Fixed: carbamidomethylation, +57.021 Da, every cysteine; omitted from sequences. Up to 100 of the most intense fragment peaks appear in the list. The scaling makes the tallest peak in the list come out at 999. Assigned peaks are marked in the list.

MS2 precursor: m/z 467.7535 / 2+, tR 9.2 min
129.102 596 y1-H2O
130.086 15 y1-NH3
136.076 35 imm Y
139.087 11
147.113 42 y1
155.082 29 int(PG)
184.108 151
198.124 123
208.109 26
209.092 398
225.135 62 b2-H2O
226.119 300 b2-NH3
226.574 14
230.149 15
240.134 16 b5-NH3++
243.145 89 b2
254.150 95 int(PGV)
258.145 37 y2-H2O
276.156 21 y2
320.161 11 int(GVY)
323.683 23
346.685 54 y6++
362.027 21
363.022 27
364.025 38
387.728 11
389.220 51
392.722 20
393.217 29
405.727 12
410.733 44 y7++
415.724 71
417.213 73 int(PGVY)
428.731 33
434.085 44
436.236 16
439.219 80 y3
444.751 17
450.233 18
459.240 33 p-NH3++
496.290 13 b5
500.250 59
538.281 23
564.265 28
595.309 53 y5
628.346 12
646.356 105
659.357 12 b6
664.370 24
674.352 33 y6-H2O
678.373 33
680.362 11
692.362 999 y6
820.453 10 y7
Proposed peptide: NKPGVYT[+27.9949]K 0.90
Formula: C42H67N11O13; Backbone bonds with an ion: 6 of 7; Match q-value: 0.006

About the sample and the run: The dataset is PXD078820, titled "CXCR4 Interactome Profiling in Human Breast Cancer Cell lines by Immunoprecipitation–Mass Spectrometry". The biological material was derived from Homo sapiens. Conditions of this sample: material: breast cancer cells; treatment: IgG control immunoprecipitation. Proteolysis: trypsin. Fragmentation by HCD; spectra measured on Q Exactive HF.